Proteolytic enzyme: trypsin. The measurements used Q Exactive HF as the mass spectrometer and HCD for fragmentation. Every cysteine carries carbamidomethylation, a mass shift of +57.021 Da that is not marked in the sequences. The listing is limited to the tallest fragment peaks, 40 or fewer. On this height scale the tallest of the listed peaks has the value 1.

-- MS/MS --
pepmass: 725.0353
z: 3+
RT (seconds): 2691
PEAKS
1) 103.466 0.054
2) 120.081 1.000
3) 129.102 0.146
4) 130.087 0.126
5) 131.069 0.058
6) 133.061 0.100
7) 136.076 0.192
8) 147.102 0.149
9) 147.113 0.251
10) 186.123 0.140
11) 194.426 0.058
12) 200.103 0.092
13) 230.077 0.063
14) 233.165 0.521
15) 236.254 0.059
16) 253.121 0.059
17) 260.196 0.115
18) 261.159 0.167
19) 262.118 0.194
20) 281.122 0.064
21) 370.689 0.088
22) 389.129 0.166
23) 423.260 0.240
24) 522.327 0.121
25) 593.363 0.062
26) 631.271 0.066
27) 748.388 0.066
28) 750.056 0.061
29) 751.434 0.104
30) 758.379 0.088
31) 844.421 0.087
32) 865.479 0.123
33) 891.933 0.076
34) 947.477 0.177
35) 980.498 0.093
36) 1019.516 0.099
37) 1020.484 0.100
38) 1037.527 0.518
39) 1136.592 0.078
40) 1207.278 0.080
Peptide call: FIAQNTTFNVGDNGTAVYLK
Probability: 99%
Molecular formula: C98H149N25O31
Calculated monoisotopic mass: 2172.0851 Da
Intensity explained: 72%
Bonds covered: 10 of 19
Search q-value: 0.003
Neutral mass: 2172.084 Da
Order not fixed by the main ion series: F1-I2, A3-V10, G14-T15
Explained peaks: 147.113 -> y1 | 260.196 -> y2 | 423.260 -> y3 | 522.327 -> y4 | 593.363 -> y5 | 751.434 -> y7 | 865.479 -> y8 | 980.498 -> y9 | 1037.527 -> y10 | 261.159 -> b2 | 129.102 -> y1-H2O | 130.087 -> y1-NH3 | 1019.516 -> y10-H2O | 758.379 -> b7-H2O | 1020.484 -> b9-NH3 | 233.165 -> a2 | 200.103 -> internal AQ | 230.077 -> internal DN | 262.118 -> internal FN | 120.081 -> Imm-F | 136.076 -> Imm-Y